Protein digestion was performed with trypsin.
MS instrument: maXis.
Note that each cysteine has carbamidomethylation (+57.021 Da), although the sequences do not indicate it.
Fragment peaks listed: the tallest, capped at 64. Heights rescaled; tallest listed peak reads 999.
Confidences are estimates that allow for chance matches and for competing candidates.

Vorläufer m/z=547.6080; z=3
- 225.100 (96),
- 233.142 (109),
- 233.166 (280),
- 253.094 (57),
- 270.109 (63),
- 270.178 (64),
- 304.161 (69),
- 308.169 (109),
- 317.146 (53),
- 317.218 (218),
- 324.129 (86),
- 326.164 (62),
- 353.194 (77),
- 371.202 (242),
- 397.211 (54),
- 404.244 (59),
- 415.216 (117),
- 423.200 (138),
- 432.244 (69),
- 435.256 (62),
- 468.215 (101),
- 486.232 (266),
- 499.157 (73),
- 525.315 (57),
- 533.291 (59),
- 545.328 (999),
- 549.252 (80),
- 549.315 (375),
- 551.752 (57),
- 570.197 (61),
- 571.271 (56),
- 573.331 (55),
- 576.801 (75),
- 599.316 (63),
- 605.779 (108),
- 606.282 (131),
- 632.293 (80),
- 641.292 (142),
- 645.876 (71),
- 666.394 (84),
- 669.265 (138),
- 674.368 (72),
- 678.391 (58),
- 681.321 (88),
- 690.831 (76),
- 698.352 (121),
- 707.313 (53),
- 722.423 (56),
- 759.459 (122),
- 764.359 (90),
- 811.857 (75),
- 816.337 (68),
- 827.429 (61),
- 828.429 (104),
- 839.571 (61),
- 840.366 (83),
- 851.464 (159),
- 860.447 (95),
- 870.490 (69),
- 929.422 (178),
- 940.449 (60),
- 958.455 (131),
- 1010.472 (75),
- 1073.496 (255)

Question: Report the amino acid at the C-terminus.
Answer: Lysine (K).

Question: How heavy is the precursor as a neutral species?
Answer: The neutral mass is 1639.802 Da, from (m/z − 1.00728) × 3.

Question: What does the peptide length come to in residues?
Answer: Residues: 14.

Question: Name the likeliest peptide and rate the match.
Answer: LFVAHDMDLIDHSK (99%)

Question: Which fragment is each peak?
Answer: 371.202 is y3, 486.232 is y4, 599.316 is y5, 827.429 is y7, 958.455 is y8, 1073.496 is y9, 605.779 is y10 2+, 641.292 is y11 2+, 690.831 is y12 2+, 764.359 is y13 2+, 929.422 is b8, 353.194 is y3-H2O, 468.215 is y4-H2O, 940.449 is y8-H2O, 632.293 is y11-H2O 2+, 233.166 is a2, 308.169 is int. VAH, 324.129 is int. AHD, 423.200 is int. VAHD, 499.157 is int. HDMD, 606.282 is y10 2+ 13C

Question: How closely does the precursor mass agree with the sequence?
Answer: m/z calculated: 547.6082. Resulting error: -0.4 ppm.